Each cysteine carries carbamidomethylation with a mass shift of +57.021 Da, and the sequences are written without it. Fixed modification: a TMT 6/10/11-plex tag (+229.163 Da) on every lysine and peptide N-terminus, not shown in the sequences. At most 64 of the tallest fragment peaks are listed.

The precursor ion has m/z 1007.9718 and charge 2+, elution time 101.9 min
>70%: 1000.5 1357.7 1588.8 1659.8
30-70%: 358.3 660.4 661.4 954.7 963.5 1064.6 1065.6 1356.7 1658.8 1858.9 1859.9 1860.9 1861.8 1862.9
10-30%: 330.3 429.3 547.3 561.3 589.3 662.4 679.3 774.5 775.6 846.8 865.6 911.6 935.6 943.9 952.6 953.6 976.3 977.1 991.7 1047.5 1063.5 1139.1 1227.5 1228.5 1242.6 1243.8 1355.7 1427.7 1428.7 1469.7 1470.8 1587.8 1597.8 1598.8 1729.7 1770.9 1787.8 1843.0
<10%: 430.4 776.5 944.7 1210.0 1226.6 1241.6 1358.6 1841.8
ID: QACANCEYELQMLR
P(correct): 90%
Close rivals: none in contention
Precursor mass error: +0.8 ppm | Cleavages seen: 7 of 13 | Neutral mass: 2013.929 Da | Order not shown by the fragments: A4-N5, C6-E7, E9-L10, Q11-R14
Identified fragments: a1 at 330.3, b1 at 358.3, b2 at 429.3, b2+i at 430.4, y4 at 547.3, a3 at 561.3, b3 at 589.3, y5 or b4 at 660.4, b5 at 774.5, y7 at 952.6, b7 at 1063.5, b8 at 1226.6, y9 at 1241.6, y10 or b9 at 1355.7

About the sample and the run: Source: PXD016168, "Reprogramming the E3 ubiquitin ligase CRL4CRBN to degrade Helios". Organism: Homo sapiens. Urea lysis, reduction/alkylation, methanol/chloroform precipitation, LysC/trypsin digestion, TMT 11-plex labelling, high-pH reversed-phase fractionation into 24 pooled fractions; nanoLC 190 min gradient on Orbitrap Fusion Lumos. The protease here was trypsin. Which instrument and fragmentation? Orbitrap Fusion Lumos and CID. Fragment masses are of low resolution, good to about 0.5 m/z.